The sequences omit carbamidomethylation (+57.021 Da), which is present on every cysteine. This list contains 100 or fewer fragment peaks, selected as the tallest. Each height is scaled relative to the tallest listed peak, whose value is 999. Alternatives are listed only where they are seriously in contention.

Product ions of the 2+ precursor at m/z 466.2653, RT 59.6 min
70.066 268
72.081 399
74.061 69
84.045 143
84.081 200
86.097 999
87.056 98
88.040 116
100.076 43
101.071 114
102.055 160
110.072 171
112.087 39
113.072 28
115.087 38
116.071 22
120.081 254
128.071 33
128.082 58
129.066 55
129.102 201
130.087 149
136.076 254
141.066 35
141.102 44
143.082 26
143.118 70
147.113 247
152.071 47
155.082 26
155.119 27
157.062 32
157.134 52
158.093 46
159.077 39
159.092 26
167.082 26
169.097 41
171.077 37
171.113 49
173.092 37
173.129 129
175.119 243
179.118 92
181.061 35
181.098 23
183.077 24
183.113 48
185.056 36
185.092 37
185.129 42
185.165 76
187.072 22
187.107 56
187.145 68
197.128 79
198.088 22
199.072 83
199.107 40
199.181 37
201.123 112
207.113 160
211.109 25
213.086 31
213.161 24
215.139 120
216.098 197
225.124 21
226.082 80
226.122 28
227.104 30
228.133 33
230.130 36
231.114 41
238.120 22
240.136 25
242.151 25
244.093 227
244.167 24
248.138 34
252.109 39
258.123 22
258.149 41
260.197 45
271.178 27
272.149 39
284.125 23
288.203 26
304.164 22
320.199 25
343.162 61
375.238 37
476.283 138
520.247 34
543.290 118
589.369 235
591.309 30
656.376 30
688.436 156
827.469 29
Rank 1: NEVITSLR (very strong, 99%)
Molecular formula: C39H70N12O14; Monoisotopic mass: 930.5134 Da; Mass error: +2.8 ppm; Explained intensity: 40%; Bond coverage: 6 of 7; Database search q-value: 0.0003; Residues the ladder does not order: N1-E2
Annotated peaks: 72.081 -> imm. V, 74.061 -> imm. T, 84.045 -> imm. E-H2O, 86.097 -> imm. L/I, 87.056 -> a(1), 102.055 -> imm. E, 112.087 -> imm. R-NH3, 158.093 -> y(1)-NH3, 175.119 -> y(1), 216.098 -> a(2), 226.082 -> b(2)-H2O, 230.130 -> y(4)-NH3++, 244.093 -> b(2), 271.178 -> y(2)-NH3, 288.203 -> y(2), 343.162 -> b(3), 375.238 -> y(3), 476.283 -> y(4), 589.369 -> y(5), 688.436 -> y(6)

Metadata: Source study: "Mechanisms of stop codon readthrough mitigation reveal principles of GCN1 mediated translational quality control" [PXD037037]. The study covers Caenorhabditis elegans and Homo sapiens. Proteins were subjected to digestion with trypsin. MS instrument: Q Exactive HF | fragmentation: HCD.